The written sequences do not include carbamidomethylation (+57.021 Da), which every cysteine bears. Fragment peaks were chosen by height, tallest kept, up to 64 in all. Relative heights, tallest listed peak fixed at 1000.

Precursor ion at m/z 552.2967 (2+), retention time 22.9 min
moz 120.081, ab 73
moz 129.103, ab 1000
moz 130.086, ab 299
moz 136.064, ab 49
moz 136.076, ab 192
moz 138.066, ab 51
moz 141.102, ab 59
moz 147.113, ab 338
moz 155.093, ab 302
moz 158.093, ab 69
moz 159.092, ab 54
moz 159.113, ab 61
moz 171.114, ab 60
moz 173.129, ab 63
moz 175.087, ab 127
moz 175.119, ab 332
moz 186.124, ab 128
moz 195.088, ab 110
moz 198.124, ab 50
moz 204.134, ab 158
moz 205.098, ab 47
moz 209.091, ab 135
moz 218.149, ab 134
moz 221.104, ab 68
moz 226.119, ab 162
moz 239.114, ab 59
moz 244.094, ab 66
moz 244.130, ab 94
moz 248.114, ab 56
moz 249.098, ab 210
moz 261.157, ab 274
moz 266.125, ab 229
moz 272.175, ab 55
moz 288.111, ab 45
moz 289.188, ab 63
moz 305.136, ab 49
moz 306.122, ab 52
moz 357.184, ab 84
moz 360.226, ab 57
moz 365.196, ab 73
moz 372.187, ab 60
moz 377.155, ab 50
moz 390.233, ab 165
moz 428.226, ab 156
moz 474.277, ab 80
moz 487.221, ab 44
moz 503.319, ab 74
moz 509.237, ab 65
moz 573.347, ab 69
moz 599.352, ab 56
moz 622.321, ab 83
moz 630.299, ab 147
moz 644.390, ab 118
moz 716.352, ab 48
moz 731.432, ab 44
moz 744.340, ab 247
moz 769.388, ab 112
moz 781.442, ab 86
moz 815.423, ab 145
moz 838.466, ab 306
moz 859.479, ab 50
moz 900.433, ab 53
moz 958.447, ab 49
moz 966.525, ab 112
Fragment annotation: 175.119 = y1 +R, 474.277 = y3 +WI, 573.347 = y4 +V, 644.390 = y5 +A, 781.442 = y6 +H, 838.466 = y7 +G, 966.525 = y8 +Q, 266.125 = b2 +HQ, 630.299 = b6, 158.093 = y1-NH3, 248.114 = b2-H2O, 249.098 = b2-NH3, 305.136 = b3-H2O, 306.122 = b3-NH3, 159.092 = Imm-W
Matches:
* HQGHAVWIR	very strong, 99%
Elemental formula: C50H74N18O11; Explained intensity: 25%; Backbone bonds with an ion: 7 of 8; Source protein: Diaminopimelate decarboxylase (lysA, B4EUS9); Protein positions: 127-135; Organism: Proteus mirabilis; Neutral mass: 1102.579 Da
Further peaks fit a co-eluting peptide: DKQDIITAAK [z=2] - 147.113 = y1, 218.149 = y2, 244.130 = b2, 289.188 = y3, 372.187 = b3, 390.233 = y4, 503.319 = y5, 731.432 = y7

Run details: The study's record names Candida albicans and Proteus mirabilis HI4320. Recorded for this sample: strain: HI4320; medium: KBM cell culture medium; treatment: none (unconditioned medium); time: 5 h. Protein digestion was performed with trypsin. Mass spectrometer: Q Exactive HF.